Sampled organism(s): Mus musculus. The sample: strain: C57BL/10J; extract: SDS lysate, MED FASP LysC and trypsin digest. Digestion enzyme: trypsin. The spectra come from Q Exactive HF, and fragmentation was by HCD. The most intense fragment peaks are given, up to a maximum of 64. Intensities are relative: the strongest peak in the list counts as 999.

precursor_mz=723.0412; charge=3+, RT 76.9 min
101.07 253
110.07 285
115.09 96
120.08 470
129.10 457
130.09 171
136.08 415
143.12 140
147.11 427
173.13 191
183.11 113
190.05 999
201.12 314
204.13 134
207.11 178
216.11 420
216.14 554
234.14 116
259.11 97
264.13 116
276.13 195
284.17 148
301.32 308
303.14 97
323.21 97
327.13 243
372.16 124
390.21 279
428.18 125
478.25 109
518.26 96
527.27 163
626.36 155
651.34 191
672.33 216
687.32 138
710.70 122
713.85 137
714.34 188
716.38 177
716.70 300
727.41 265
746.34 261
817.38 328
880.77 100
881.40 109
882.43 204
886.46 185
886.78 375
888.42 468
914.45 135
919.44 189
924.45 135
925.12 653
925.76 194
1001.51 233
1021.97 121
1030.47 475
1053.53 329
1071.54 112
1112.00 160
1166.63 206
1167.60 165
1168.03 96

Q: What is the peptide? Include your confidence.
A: ERVLQTPNDLLAAGFEEHK (prob. 99%)

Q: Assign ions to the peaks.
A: 101.07 (immonium Q) | 110.07 (immonium H) | 120.08 (immonium F) | 129.10 (y1-18) | 130.09 (y1-17) | 147.11 (y1) | 207.11 (y3(2+)) | 276.13 (internal-AGF) | 284.17 (y2) | 327.13 (internal-PND) | 428.18 (internal-TPND) | 518.26 (b9-18(2+)) | 527.27 (b9(2+)) | 626.36 (b5) | 672.33 (y12(2+)) | 727.41 (b6) | 746.34 (y6) | 817.38 (y7) | 888.42 (y8) | 1001.51 (y9) | 1053.53 (b9) | 1166.63 (b10)

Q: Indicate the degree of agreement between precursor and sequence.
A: A theoretical m/z of 723.0429 puts the error at -2.4 ppm.

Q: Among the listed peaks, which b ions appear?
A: b5, b6, b9 and b10.

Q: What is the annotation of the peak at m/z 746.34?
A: m/z 746.34 is due to y6, that is, the last 6 residues (GFEEHK), charge 1+.